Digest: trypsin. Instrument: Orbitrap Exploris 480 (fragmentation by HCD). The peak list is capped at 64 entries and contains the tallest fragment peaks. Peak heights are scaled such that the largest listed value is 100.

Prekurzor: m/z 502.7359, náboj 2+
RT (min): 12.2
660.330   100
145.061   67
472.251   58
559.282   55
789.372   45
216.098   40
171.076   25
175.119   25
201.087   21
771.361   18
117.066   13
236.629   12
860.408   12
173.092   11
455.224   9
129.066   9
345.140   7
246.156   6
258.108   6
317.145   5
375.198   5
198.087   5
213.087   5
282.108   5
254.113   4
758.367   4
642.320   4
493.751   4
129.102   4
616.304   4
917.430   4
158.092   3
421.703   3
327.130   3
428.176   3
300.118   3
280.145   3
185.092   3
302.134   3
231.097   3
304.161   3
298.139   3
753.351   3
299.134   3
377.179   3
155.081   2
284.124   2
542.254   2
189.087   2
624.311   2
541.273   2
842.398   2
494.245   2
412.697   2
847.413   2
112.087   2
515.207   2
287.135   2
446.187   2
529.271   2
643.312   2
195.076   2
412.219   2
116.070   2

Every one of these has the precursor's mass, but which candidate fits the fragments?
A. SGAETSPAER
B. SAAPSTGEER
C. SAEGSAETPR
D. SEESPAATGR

Answer: A
b and y ions with a match: 14 for A, 3 for B, 4 for C and 2 for D.

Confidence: 99%
Peaks accounted for:
* 175.119 = y1
* 304.161 = y2
* 375.198 = y3
* 472.251 = y4
* 559.282 = y5
* 280.145 = y5 2+
* 660.330 = y6
* 789.372 = y7
* 860.408 = y8
* 917.430 = y9
* 145.061 = b2
* 216.098 = b3
* 345.140 = b4
* 446.187 = b5
* 158.092 = y1-NH3
* 287.135 = y2-NH3
* 455.224 = y4-NH3
* 541.273 = y5-H2O
* 542.254 = y5-NH3
* 642.320 = y6-H2O
* 771.361 = y7-H2O
* 842.398 = y8-H2O
* 421.703 = y8-H2O 2+
* 198.087 = b3-H2O
* 327.130 = b4-H2O
* 428.176 = b5-H2O
* 515.207 = b6-H2O
* 117.066 = a2
* 317.145 = a4
* 129.066 = internal GA
* 171.076 = internal TS-H2O
* 173.092 = internal AE-CO
* 185.092 = internal SP
* 189.087 = internal TS
* 201.087 = internal AE
* 213.087 = internal ET-H2O
* 231.097 = internal ET
* 258.108 = internal GAE
* 284.124 = internal AET-H2O
* 298.139 = internal PAE
* 302.134 = internal AET
* 112.087 = immonium R-NH3